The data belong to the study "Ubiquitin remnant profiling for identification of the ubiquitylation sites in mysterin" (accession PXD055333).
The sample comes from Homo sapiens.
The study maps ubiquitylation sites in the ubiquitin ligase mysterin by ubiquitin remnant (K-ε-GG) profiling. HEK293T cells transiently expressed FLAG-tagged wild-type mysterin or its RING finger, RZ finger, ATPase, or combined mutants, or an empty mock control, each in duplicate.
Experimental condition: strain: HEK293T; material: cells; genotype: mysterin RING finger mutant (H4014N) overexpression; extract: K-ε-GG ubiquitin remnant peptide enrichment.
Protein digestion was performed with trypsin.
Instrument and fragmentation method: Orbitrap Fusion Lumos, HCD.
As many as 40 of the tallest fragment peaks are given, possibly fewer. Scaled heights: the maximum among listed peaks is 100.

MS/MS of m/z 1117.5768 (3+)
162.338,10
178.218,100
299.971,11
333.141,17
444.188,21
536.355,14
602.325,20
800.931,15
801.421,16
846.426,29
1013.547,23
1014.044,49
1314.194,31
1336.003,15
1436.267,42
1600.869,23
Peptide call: STGSFPFPYVLEPLGASPSETSKLQQLVEK[GG]
Estimated confidence: 30%
Other possibilities: STGSFPFPYVLEPLGASPSETSK[GG]LQQLVEK [25%]
Neutral mass: 3349.709 Da
Annotated peaks, assuming the first: [(333.141, "b4"), (800.931, "y13^2"), (1013.547, "y18^2"), (1014.044, "y18^2 iso1"), (1314.194, "y23^2"), (1436.267, "y25^2"), (1600.869, "y13")]